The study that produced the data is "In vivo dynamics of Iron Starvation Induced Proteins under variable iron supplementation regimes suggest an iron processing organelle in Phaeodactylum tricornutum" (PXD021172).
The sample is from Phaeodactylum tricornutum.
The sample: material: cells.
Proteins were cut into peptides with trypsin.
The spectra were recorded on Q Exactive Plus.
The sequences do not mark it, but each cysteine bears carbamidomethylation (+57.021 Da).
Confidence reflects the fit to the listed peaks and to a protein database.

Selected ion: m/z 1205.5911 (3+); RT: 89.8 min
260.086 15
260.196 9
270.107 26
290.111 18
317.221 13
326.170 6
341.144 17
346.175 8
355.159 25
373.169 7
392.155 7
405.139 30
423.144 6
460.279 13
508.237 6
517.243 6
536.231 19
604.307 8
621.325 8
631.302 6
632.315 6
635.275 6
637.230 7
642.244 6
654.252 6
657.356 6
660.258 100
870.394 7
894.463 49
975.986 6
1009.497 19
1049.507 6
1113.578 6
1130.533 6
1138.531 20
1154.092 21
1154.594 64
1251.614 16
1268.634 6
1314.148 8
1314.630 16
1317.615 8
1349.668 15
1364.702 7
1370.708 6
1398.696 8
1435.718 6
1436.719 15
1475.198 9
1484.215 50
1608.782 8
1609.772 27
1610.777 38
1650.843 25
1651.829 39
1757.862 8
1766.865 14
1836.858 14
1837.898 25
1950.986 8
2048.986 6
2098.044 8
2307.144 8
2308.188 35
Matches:
#1 LLDGSYPGDAGFDPLFLADSQALLEDYRDAEIK (prob. 90%)
Modifications: none
Calculated monoisotopic mass: 3613.7464 Da
Precursor mass error: +1.4 ppm
Matched intensity: 29%
Cleavages seen: 11 of 32
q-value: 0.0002
From protein: Protein fucoxanthin chlorophyll a/c protein (Lhcr10, B7GCV9)
Protein positions: 57-89
Protein's organism: Phaeodactylum tricornutum
Measured neutral mass: 3613.751 Da
Order taken from the database: L1-G4, S5-D13, P14-D19, S20-Q21, Y27-D29, A30-E31, I32-K33
Fragment ions: 894.463 y7; 270.107 int. PGD; 1650.843 y14; 1154.092 y20^2+; 1138.531 y9; 1009.497 y8; 341.144 int. PGDA; 1251.614 y10; 260.086 int. DGS; 460.279 y4; 260.196 y2; 1475.198 y27-NH3^2+; 1608.782 y29^2+; 2307.144 y20; 373.169 int. LDGS; 1364.702 y11; 657.356 int. PLFLAD; 1435.718 y12; 631.302 b6-H2O; 326.170 int. DPL